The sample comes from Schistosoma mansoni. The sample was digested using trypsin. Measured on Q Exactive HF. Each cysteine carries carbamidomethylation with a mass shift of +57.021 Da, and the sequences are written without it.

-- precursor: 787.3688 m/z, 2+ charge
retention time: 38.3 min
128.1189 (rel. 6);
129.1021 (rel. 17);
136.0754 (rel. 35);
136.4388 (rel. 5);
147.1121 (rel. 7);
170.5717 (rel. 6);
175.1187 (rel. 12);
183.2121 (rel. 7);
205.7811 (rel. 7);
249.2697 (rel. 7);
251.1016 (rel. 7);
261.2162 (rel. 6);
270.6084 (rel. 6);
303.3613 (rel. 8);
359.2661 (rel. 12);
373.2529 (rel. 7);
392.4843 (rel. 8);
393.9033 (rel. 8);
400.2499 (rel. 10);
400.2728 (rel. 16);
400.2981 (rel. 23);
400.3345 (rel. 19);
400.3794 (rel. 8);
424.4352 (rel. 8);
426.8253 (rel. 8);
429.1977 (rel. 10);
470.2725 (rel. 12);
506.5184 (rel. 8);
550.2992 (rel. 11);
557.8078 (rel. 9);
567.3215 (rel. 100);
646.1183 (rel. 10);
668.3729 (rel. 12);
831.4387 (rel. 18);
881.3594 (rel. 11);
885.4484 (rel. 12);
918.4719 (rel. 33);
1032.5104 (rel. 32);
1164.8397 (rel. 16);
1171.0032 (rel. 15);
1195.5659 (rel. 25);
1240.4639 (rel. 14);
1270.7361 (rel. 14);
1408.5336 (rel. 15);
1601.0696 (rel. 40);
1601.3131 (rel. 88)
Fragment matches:
  175.12 y1 +R
  470.27 y4 +PPT
  567.32 y5 +P
  668.37 y6 +T
  831.44 y7 +Y
  918.47 y8 +S
  1032.51 y9 +N
  1195.57 y10 +Y
  550.30 y5-NH3
  136.08 immonium Y
Ranking:
1) GASYYNSYTPPPTR 0.99
PTMs: none; Elemental formula: C71H100N18O23; Calculated monoisotopic mass: 1572.7209 Da; Intensity explained: 38%; Backbone bonds with an ion: 8 of 13; Precursor neutral mass: 1572.723 Da; Order not fixed by the main ion series: G1-Y4, P11-T13